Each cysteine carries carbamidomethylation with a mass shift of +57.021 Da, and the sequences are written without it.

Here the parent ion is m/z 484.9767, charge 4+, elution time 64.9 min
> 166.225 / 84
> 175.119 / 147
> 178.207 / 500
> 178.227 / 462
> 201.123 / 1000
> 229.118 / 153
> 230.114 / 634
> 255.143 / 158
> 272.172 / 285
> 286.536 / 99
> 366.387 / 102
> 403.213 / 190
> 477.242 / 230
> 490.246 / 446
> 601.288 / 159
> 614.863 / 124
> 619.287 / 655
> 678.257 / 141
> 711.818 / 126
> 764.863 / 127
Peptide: DLYDDHFK(gg)AVESMPR (confidence 90%)
Modifications: a diglycine remnant of ubiquitin on K8
Molecular formula: C84H125N23O28S
Error: -0.4 ppm
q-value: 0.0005
Order not fixed by the main ion series: D1-L2, Y3-V10
Explained peaks: y1 at 175.119 | a2 at 201.123 | b2 at 229.118 | y2-NH3 at 255.143 | y2 at 272.172 | y3 at 403.213 | y4 at 490.246 | y5 at 619.287

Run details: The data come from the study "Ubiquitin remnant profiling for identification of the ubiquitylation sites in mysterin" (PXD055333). Source organism: Homo sapiens. Sample conditions: strain: HEK293T; material: cells; genotype: mysterin wild type overexpression; extract: K-ε-GG ubiquitin remnant peptide enrichment. Peptides were produced with trypsin as the protease. Peptides were fragmented with HCD and the spectra were recorded on Orbitrap Fusion Lumos.